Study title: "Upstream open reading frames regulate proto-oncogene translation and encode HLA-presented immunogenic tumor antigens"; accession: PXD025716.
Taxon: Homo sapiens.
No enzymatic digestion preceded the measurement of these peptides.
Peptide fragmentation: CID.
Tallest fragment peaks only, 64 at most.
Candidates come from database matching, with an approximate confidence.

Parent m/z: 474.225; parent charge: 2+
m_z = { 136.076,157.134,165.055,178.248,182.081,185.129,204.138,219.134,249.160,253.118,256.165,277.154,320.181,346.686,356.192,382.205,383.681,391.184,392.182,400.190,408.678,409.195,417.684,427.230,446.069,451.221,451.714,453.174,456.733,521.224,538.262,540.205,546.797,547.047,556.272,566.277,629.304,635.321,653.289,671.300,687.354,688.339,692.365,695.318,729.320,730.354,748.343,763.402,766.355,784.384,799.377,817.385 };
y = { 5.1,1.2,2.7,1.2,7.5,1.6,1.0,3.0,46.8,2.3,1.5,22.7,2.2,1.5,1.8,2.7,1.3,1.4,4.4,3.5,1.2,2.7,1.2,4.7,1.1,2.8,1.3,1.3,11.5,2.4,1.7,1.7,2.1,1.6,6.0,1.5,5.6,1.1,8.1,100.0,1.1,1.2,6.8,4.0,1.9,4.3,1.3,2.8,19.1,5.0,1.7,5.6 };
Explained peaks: y_2 +SI = 219.13 | y_3 +H = 356.19 | y_4 +A = 427.23 | y_5 +E = 556.27 | y_6 +D = 671.30 | y_7 +L = 784.38 | b_2 +YL = 277.15 | b_3 +D = 392.18 | b_4 +E = 521.22 | b_6 +AH = 729.32 | b_7(2+) +S = 408.68 | y_5-18 = 538.26 | y_6-18 = 653.29 | a_2 = 249.16 | int DEAH = 453.17 | Imm-Y = 136.08
Possible sequences:
- YLDEAHSI | 60%
- YIDEAHSI | 40%
I/L variants: identical fragment masses.
Measured neutral mass: 946.435 Da